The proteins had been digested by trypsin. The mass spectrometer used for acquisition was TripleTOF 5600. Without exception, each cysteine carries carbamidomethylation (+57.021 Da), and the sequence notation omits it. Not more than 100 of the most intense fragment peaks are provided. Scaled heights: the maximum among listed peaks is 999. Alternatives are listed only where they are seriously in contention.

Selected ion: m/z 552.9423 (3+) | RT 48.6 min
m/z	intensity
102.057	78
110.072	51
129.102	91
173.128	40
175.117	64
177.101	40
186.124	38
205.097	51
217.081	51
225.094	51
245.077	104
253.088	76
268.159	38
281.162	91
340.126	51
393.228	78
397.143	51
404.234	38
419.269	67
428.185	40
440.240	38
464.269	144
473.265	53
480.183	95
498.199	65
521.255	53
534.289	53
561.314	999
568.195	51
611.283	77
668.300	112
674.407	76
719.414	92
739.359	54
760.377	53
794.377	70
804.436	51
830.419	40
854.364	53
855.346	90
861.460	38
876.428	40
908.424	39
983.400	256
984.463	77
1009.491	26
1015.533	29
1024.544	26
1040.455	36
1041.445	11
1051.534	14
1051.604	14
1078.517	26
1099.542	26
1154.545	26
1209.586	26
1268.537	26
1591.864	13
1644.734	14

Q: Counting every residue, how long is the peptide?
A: 16 residues in total.

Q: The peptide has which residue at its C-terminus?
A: Arginine (R).

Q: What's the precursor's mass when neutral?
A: 1655.805 Da, from (m/z − 1.00728) × 3.

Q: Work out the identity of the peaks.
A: 175.12 y1+ +R, 393.23 y3+ +AF, 464.27 y4+ +A, 561.31 y5+ +P, 281.16 y5++, 674.41 y6+ +L, 340.13 b3+ +DHS, 397.14 b4+ +G, 498.20 b5+ +T, 611.28 b6+ +I, 668.30 b7+ +G, 854.36 b9+ +AD, 983.40 b10+ +E, 480.18 b5-H2O+, 225.09 a2+, 217.08 int(DE-CO), 245.08 int(DE), 102.06 imm(E), 110.07 imm(H)

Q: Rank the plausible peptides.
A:
1) DHSGTIGADELPAAFR 90%

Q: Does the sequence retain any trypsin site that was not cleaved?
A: No, none.